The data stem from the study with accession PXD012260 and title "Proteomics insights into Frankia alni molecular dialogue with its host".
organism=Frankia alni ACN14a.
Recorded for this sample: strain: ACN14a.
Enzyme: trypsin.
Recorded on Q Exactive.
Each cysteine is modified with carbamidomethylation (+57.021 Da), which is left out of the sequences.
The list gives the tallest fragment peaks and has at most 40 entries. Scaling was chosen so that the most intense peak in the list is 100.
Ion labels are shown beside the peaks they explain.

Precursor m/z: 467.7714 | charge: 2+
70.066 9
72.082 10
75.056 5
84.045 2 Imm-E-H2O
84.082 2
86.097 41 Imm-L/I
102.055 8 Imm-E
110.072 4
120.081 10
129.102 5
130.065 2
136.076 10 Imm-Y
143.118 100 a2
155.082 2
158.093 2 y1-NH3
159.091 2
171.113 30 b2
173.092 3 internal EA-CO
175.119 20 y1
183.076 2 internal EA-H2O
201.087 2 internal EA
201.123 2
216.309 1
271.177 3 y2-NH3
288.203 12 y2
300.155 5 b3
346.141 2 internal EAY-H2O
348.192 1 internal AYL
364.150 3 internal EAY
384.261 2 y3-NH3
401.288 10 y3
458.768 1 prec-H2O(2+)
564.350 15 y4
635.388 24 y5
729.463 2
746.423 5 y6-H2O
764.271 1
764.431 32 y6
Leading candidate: GIEAYLLR, almost certain
Error: -0.1 ppm | Share of listed intensity explained: 85% | Backbone bonds with an ion: 6 of 7 | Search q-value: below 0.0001 | Organism: Frankia alni | Order taken from the database: G1-I2